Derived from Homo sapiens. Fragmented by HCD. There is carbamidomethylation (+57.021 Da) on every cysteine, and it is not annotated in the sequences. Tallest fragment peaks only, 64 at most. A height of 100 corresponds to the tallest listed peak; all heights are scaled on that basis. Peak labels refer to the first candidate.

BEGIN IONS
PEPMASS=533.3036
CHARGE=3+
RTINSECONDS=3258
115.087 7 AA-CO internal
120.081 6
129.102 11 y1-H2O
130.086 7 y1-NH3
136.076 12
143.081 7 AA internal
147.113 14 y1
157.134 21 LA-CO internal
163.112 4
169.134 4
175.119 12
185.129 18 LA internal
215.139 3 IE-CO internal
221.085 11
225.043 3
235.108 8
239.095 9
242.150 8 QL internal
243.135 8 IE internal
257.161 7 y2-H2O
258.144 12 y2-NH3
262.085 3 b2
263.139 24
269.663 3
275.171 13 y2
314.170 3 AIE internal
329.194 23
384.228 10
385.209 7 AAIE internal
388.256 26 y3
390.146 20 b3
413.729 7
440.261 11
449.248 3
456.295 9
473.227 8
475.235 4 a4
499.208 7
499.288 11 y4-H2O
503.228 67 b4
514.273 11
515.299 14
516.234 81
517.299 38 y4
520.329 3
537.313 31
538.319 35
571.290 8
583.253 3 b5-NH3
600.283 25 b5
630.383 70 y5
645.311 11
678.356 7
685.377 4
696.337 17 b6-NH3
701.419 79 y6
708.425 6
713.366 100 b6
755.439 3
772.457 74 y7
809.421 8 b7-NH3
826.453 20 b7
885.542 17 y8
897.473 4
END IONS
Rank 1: M[Oxidation]NQLPLLAAIEIQK (prob. 99%)
Chemical formula: C71H124N18O21S
Monoisotopic mass: 1596.8909 Da
Precursor error: -1.2 ppm
Backbone bonds with an ion: 12 of 13